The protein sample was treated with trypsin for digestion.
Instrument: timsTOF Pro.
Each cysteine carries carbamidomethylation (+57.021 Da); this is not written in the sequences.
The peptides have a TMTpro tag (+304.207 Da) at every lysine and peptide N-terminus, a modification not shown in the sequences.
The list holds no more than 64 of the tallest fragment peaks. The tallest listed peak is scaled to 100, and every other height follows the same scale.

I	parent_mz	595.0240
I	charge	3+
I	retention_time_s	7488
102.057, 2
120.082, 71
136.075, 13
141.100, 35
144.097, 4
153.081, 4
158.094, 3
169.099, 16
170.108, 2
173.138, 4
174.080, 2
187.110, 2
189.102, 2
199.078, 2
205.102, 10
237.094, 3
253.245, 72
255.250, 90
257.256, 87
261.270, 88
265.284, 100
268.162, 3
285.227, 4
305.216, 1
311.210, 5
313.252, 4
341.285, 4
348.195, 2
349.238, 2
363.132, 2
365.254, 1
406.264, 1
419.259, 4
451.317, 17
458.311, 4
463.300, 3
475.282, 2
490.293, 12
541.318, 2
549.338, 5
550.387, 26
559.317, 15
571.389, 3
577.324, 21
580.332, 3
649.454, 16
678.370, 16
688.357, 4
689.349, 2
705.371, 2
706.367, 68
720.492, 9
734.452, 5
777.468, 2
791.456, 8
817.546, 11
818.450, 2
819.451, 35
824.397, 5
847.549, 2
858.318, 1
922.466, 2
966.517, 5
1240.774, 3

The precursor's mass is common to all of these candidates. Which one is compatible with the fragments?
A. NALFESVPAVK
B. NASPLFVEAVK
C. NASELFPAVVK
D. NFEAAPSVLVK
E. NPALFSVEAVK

Option C. For the b and y ions, the match counts are 6 for A, 5 for B, 11 for C, 3 for D and 3 for E.

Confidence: 0.99
Annotated peaks: imm F 120.082, b4 706.367, b5 819.451, y2 550.387, b3 577.324, y1 451.317, a4 678.370, y3 649.454, b3-H2O 559.317, b2 490.293, y5 817.546, y4 720.492, a5 791.456, b6 966.517, b1 419.259, b4-H2O 688.357, whole tag 305.216